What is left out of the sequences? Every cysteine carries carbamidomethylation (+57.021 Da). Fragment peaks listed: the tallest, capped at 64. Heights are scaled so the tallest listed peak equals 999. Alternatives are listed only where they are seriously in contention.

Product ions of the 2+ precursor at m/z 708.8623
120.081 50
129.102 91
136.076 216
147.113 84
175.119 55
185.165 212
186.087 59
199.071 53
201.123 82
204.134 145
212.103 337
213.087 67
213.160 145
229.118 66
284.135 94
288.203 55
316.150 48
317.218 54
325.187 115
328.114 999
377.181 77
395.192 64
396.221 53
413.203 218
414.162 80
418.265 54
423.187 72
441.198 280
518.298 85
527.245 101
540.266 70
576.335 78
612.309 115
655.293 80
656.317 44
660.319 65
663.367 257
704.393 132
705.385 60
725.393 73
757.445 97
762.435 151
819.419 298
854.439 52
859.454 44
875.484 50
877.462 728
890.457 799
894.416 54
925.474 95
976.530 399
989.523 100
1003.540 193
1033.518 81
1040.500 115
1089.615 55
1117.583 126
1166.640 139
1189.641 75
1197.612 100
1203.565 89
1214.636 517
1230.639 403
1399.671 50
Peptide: [Delta:H(2)C(2)]-EGDLVDVSGTTIGK
P(correct): 90%
Mods: an acetaldehyde adduct on the N-terminus
Calculated mass: 1415.7144 Da
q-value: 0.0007
Observed mass: 1415.710 Da
Residues the ladder does not order: E1-G2, G9-T10
Peak annotations: 129.10 (y1-H2O) | 147.11 (y1) | 204.13 (y2) | 213.09 (b2) | 317.22 (y3) | 328.11 (b3) | 413.20 (a4) | 418.27 (y4) | 423.19 (b4-H2O) | 441.20 (b4) | 540.27 (b5) | 576.34 (y6) | 655.29 (b6) | 663.37 (y7) | 762.44 (y8) | 859.45 (y9-H2O) | 877.46 (y9) | 976.53 (y10) | 1089.62 (y11)

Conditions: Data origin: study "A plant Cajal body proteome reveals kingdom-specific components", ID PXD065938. The sample comes from Nicotiana benthamiana. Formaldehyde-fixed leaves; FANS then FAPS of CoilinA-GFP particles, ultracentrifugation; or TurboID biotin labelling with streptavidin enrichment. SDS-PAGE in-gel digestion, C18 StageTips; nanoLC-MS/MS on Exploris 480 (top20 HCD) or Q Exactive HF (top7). Digestion enzyme: trypsin. Fragment m/z values are singly charged equivalents where a charge could be assigned, and as recorded otherwise.